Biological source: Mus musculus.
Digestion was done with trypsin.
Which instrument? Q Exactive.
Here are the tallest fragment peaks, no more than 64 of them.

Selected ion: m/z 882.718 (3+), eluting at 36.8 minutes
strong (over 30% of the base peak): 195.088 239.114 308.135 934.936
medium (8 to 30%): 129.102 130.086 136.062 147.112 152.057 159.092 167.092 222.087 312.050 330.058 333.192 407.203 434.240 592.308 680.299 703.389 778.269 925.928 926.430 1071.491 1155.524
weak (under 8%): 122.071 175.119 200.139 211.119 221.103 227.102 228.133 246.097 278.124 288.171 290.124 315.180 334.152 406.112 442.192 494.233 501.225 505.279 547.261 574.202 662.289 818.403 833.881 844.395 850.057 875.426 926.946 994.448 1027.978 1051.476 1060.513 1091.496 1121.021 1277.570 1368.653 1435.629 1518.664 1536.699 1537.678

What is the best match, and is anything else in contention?
- THS[+79.9663]VSADPSC[+57.0215]RPGPGGQGPESATWK [99%]

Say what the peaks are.
y1+ at 147.112, y2+ at 333.192, y3+ at 434.240, y4+ at 505.279, y5+ at 592.308, y7+ at 818.403, y8+ at 875.426, y10+ at 1060.513, y14+ at 1368.653, y18++ at 934.936, y20++ at 1027.978, y21++ at 1071.491, y22++ at 1121.021, b2+ at 239.114, b3+ at 406.112, b7+ at 778.269, y1-H2O+ at 129.102, y1-NH3+ at 130.086, y2-H2O+ at 315.180, y18-H2O++ at 925.928, y18-NH3++ at 926.430, y23-H3PO4++ at 1155.524, b2-H2O+ at 221.103, b3-H3PO4+ at 308.135, b4-H3PO4+ at 407.203, b5-H3PO4+ at 494.233, b5-H2O+ at 574.202, b7-H3PO4+ at 680.299, b12-H3PO4+ at 1277.570, a2+ at 211.119, precursor-H3PO4+++ at 850.057, internal PE at 227.102, internal PSC[+57.0215]R at 501.225, imm. W at 159.092

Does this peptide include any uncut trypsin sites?
None were missed.